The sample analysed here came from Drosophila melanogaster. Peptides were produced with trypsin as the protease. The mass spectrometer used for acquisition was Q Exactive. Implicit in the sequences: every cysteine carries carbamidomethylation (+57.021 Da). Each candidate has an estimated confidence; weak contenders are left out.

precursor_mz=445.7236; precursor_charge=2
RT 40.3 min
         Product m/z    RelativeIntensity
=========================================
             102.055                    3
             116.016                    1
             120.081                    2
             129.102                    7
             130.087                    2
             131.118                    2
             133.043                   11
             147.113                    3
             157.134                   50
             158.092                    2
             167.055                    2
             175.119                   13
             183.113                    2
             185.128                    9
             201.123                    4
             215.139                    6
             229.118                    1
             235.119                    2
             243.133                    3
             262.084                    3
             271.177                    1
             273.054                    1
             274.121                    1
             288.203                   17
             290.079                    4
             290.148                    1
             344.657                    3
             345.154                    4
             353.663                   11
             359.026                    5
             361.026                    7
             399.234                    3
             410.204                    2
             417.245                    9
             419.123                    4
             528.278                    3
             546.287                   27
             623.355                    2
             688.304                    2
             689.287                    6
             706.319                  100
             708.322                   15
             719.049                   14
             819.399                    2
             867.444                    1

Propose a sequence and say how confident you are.
1. ALCEELR (confident)

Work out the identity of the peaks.
ion	m/z
y5	706.319
a2	157.134
y4	546.287
y2	288.203
y1	175.119
imm(C(cam))	133.043
y5^2	353.663
b2	185.128
y3	417.245
y5-17	689.287
int. EL-28	215.139
int. CEE	419.123
int. CE	290.079
y4-18	528.278
y5-18^2	344.657
imm(E)	102.055
int. CE-28	262.084
y3-18	399.234
int. EL	243.133
y6^2	410.204
y1-17	158.092
y5-18	688.304
y6	819.399
y2-17	271.177
int. LC	274.121